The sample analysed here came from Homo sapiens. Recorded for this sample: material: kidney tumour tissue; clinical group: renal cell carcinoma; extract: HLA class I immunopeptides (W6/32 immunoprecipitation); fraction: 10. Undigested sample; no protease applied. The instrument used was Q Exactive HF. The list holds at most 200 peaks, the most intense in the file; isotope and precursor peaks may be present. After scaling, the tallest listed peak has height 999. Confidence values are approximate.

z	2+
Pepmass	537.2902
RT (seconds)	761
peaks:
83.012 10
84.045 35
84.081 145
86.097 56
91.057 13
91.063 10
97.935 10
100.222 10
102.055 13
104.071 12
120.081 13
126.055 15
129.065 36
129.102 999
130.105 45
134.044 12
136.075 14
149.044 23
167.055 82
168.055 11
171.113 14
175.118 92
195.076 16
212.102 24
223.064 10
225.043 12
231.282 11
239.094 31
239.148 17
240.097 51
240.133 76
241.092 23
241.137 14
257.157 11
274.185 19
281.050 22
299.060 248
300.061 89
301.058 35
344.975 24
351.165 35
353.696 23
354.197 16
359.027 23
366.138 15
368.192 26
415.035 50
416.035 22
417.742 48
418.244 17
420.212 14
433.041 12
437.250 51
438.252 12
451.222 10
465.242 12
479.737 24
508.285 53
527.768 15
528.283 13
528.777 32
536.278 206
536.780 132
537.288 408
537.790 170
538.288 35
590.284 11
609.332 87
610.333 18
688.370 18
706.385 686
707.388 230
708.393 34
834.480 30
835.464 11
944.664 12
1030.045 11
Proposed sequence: (pyro)-QQKPTAYVR
ID confidence: very high
Modified residues: cyclisation to pyroglutamate on the N-terminus
Precursor mass error: -0.6 ppm
Intensity explained: 49%
Cleavages seen: 7 of 8
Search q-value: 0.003
Neutral mass: 1072.566 Da
Order not fixed by the main ion series: Q1-Q2
Fragment annotation:
y6: 706.39
precursor^2+: 537.29
y6 isotope: 707.39
precursor^2+ isotope: 537.79
immonium K-17: 84.08
y1: 175.12
y5: 609.33
y4: 508.29
b2: 240.10
y3: 437.25
y7^2+: 417.74
precursor^2+ 2nd isotope: 538.29
a1: 84.05
b3-17: 351.17
y6 2nd isotope: 708.39
precursor-17^2+: 528.78
y7: 834.48
b3: 368.19
a2: 212.10
y6^2+: 353.70
y2: 274.19
y5 isotope: 610.33
y6-18: 688.37
y7^2+ isotope: 418.24
y6^2+ isotope: 354.20
immonium Y: 136.08
precursor-18^2+: 528.28
b4: 465.24
y3 isotope: 438.25
y2-17: 257.16